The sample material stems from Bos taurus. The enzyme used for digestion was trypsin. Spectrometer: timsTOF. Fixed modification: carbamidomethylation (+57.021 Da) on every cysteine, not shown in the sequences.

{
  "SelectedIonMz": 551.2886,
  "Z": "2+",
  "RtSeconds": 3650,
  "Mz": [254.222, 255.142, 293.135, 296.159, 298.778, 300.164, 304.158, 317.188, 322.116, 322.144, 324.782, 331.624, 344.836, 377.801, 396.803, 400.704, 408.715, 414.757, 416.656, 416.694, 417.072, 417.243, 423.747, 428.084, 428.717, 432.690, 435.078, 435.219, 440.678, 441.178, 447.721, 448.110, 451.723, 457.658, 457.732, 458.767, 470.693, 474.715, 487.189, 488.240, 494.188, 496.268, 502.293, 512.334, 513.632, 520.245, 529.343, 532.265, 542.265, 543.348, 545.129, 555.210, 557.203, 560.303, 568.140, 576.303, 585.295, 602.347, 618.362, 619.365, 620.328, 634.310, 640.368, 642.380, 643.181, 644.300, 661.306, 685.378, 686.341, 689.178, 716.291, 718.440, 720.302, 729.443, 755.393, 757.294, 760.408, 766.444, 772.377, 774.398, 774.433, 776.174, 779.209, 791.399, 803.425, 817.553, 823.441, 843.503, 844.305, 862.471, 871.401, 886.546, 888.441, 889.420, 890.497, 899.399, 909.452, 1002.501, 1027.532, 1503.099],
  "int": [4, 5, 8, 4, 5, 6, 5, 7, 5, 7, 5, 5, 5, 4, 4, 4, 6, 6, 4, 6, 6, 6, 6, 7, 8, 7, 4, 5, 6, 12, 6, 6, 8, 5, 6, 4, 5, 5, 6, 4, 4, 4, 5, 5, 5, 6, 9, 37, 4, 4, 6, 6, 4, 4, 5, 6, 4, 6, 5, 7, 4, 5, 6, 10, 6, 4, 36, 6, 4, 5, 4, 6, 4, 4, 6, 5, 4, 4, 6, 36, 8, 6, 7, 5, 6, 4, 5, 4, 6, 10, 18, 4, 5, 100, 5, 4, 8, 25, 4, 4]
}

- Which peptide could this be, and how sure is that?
  - VLDLEDLER (prob. 0.99)

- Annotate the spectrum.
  {"304.158": "y2+", "417.243": "y3+", "532.265": "y4+", "661.306": "y5+", "774.398": "y6+", "871.401": "y7-H2O+", "889.420": "y7+", "909.452": "b8-H2O+", "1002.501": "y8+"}

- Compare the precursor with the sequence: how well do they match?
  theoretical_mz=551.2930; error=-7.9 ppm.

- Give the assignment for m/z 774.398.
  The peak at m/z 774.398 is the ion y6+, which here means the last 6 residues (LEDLER), charge 1+.

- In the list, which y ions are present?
  y2, y3, y4, y5, y6, y7 and y8.